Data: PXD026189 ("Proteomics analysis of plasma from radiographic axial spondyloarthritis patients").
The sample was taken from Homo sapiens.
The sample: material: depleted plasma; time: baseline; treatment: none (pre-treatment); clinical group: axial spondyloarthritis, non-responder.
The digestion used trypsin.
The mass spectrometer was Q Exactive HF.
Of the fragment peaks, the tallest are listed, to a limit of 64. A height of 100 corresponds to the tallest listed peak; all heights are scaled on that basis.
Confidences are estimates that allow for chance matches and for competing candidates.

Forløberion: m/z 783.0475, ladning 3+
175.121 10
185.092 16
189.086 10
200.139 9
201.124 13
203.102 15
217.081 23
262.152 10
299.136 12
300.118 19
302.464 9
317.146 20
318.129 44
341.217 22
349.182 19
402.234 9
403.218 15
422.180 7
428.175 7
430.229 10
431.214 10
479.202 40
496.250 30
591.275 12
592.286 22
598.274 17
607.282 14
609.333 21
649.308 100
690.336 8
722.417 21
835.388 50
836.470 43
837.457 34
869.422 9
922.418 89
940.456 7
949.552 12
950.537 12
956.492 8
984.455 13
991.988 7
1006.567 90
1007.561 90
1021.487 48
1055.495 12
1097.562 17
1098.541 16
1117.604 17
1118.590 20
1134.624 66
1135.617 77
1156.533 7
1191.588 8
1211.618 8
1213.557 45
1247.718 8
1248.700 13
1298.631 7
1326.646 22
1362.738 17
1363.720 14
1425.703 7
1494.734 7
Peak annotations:
| m/z | ion |
|---|---|
| 175.121 | y(1) |
| 185.092 | a(2) |
| 262.152 | y(2) |
| 299.136 | a(3) |
| 422.180 | y(3) |
| 428.175 | b(4) |
| 479.202 | y(4) |
| 592.286 | y(5) |
| 598.274 | b(11)-H2O++ |
| 607.282 | b(11)++ |
| 649.308 | y(6) |
| 835.388 | y(7) |
| 869.422 | b(16)-H2O++ |
| 922.418 | y(8) |
| 984.455 | b(8) |
| 1021.487 | y(9) |
| 1055.495 | b(9) |
| 1156.533 | b(10) |
| 1191.588 | y(11) |
| 1213.557 | b(11) |
| 1326.646 | b(12) |
| 1425.703 | b(13) |
| 1494.734 | b(14)-H2O |
ID: DPNTDRWVATGIVSWGIGC[+57.0215]SR - 0.99
Theoretical neutral mass: 2346.1175 Da
Precursor error: +1.3 ppm
Explained intensity: 38%
Bonds covered: 14 of 20
Source protein: Complement C1r subcomponent (C1R, P00736)
Location: 662-682
Species: Homo sapiens